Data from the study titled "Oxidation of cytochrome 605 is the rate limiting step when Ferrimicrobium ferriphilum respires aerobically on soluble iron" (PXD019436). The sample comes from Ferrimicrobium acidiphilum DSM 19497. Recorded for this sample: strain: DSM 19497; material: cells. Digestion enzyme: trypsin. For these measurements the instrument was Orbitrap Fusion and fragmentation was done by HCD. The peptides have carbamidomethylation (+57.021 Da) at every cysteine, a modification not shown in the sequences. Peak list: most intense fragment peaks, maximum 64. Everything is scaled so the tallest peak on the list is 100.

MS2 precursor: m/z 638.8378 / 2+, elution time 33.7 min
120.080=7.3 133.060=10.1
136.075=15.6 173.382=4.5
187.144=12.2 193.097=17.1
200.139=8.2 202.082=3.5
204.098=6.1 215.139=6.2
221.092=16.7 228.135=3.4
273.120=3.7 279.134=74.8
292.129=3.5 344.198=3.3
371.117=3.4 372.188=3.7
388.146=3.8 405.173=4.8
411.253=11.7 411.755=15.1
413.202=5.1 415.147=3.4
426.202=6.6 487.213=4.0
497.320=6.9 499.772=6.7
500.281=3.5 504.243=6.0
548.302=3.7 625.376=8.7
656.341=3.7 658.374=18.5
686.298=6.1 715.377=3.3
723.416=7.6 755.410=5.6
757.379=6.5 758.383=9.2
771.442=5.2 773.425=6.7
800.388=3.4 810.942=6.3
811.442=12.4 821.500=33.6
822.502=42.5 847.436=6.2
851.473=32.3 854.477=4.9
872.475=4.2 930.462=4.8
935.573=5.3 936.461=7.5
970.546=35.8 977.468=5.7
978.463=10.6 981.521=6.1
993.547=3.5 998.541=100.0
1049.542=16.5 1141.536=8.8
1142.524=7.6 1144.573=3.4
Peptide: NLLRPEQFPY
Certainty: almost certain, 99%
Mods: none
Precursor error: -0.1 ppm
Cleavages seen: 7 of 9
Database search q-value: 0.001
Protein match: Carbon monoxide dehydrogenase large chain (cutL2, A0A0D8FV27)
Position in protein: 412-421
Organism: Ferrimicrobium acidiphilum
Observed mass: 1275.661 Da
Order taken from the database: N1-L2, P5-E6
Ion assignments:
120.080=7.3(immonium F) 133.060=10.1(?)
136.075=15.6(immonium Y) 173.382=4.5(?)
187.144=12.2(?) 193.097=17.1(?)
200.139=8.2(a2) 202.082=3.5(?)
204.098=6.1(?) 215.139=6.2(?)
221.092=16.7(?) 228.135=3.4(b2)
273.120=3.7(?) 279.134=74.8(y2)
292.129=3.5(?) 344.198=3.3(?)
371.117=3.4(?) 372.188=3.7(?)
388.146=3.8(?) 405.173=4.8(?)
411.253=11.7(?) 411.755=15.1(?)
413.202=5.1(?) 415.147=3.4(?)
426.202=6.6(y3) 487.213=4.0(?)
497.320=6.9(b4) 499.772=6.7(b8²⁺)
500.281=3.5(?) 504.243=6.0(?)
548.302=3.7(b9²⁺) 625.376=8.7(?)
656.341=3.7(?) 658.374=18.5(?)
686.298=6.1(?) 715.377=3.3(?)
723.416=7.6(b6) 755.410=5.6(?)
757.379=6.5(?) 758.383=9.2(?)
771.442=5.2(?) 773.425=6.7(?)
800.388=3.4(?) 810.942=6.3(?)
811.442=12.4(?) 821.500=33.6(?)
822.502=42.5(?) 847.436=6.2(?)
851.473=32.3(b7) 854.477=4.9(?)
872.475=4.2(?) 930.462=4.8(?)
935.573=5.3(?) 936.461=7.5(y7)
970.546=35.8(a8) 977.468=5.7(?)
978.463=10.6(?) 981.521=6.1(b8-NH3)
993.547=3.5(?) 998.541=100.0(b8)
1049.542=16.5(y8) 1141.536=8.8(?)
1142.524=7.6(?) 1144.573=3.4(?)